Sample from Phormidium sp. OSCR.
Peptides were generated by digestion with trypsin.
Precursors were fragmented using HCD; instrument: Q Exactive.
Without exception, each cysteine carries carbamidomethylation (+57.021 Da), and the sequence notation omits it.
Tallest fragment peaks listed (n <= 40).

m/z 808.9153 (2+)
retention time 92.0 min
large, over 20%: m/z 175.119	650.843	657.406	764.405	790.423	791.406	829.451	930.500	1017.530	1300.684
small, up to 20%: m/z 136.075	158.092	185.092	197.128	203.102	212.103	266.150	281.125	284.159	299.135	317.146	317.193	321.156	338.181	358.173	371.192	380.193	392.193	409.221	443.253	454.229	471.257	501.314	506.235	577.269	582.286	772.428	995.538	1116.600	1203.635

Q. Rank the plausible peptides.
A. TTNPSVSTGDGVAIAAR (secure, 99%)

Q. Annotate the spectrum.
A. {"175.12": "y1", "317.19": "y3", "501.31": "y5", "657.41": "y7", "772.43": "y8", "829.45": "y9", "930.50": "y10", "1017.53": "y11", "1116.60": "y12", "1203.64": "y13", "1300.68": "y14", "650.84": "y14++", "203.10": "b2", "317.15": "b3", "158.09": "y1-NH3", "185.09": "b2-H2O", "299.14": "b3-H2O", "582.29": "b6-H2O", "212.10": "int NP", "266.15": "int PSV-H2O", "284.16": "int PSV", "371.19": "int PSVS"}

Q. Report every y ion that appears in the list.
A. y1, y3, y5, y7, y8, y9, y10, y11, y12, y13 and y14.

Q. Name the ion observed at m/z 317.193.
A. At m/z 317.193 the ion is y3, which denotes the last 3 residues (AAR), charge 1+.

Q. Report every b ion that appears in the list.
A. b2 and b3.

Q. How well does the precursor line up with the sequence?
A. The mass error is -0.3 ppm, as the calculated m/z is 808.9156.